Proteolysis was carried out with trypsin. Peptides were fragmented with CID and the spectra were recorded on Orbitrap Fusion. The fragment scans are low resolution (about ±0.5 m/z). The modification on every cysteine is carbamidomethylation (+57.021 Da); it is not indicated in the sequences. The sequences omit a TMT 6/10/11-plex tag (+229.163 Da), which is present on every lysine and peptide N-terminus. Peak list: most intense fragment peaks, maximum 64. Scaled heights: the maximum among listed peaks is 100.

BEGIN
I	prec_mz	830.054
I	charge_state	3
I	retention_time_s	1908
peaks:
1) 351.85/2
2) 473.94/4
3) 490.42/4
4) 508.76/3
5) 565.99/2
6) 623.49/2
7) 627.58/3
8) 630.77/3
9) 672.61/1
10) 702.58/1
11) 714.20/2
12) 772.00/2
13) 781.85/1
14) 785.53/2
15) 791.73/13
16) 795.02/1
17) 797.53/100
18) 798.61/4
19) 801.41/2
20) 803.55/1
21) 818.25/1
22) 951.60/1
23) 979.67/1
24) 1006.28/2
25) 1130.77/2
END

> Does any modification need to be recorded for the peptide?
Yes, modified as follows: phosphorylation on S5.

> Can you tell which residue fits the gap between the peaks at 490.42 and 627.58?
Observed difference: 137.16. Matching residue: histidine (H). Residue mass: 137.06.

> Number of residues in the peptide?
Peptide length = 16 residues.

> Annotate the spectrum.
- b2++, 351.85
- b4++, 473.94
- y3, 490.42
- b6-H3PO4++, 565.99
- b7-H3PO4++, 623.49
- y4, 627.58
- y10++, 630.77
- b2, 702.58
- precursor-H3PO4+++, 797.53

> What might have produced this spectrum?
KDEDS(ph)DDESQSSHGGK
Reliability: 99%
Other possibilities: none

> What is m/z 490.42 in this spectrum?
At m/z 490.42: y3, corresponding to the last 3 residues (GGK), charge 1+.

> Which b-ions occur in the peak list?
b2 and b4.